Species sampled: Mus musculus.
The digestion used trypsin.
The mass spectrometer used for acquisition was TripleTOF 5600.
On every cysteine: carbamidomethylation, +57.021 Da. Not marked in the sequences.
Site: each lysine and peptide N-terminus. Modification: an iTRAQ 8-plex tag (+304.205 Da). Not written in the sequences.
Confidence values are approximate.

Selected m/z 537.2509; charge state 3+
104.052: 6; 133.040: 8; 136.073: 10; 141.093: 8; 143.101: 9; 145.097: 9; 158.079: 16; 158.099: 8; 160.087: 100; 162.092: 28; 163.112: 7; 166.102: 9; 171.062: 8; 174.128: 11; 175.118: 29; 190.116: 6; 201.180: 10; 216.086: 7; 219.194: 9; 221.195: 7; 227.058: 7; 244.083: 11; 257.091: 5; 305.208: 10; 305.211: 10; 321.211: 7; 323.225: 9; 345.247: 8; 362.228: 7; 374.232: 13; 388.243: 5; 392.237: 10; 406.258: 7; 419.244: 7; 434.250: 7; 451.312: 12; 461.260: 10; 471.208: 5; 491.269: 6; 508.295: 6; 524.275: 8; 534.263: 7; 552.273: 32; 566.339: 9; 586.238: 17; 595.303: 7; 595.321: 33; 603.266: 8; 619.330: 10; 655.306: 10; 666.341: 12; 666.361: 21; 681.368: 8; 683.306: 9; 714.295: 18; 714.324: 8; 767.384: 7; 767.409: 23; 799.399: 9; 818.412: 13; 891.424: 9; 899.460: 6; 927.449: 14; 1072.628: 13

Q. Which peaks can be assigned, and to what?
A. 175.118 is y_1+, 595.321 is y_5+, 666.361 is y_6+, 767.409 is y_7+, 927.449 is y_8+, 552.273 is b_2+, 683.306 is b_3+, 534.263 is b_2-H2O+, 524.275 is a_2+, 104.052 is imm. M, 136.073 is imm. Y, 305.211 is whole tag

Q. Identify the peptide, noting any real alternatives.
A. SCMCTAGYSLR, 0.99

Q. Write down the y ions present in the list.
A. y1, y5, y6, y7 and y8.

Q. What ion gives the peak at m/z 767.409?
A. m/z 767.409 is y_7+: the last 7 residues (TAGYSLR), charge 1+.

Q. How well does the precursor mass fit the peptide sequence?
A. Theoretical m/z = 537.2528, thus error = -3.5 ppm.

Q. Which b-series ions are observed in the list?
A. b2 and b3.